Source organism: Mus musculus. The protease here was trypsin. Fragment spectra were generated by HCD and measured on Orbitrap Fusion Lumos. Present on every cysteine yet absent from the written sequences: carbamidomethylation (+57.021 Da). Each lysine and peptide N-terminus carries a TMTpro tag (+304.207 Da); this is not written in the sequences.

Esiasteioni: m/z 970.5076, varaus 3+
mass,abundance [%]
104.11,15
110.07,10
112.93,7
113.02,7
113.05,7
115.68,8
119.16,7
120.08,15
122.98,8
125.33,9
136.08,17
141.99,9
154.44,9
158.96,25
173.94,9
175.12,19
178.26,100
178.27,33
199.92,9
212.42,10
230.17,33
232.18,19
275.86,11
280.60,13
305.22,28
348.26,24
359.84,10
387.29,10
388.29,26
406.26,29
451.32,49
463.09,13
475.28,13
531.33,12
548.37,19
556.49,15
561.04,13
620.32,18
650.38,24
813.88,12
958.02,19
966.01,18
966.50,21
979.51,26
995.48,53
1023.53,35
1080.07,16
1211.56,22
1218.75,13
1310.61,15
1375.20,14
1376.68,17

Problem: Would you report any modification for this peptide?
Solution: No modifications to list.

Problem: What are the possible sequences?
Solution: {"TIMVDDSKTVTDMLMTICAR": 0.99}

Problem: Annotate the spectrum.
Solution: 175.12 is y1, 620.32 is y5, 995.48 is y8, 1211.56 is y10, 1310.61 is y11, 966.01 is y14²⁺, 406.26 is b1, 650.38 is b3, 979.51 is b6, 958.02 is b12²⁺, 1023.53 is b13²⁺, 1080.07 is b14²⁺, 305.22 is tag ion

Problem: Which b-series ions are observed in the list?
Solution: b1, b3, b6, b12, b13 and b14.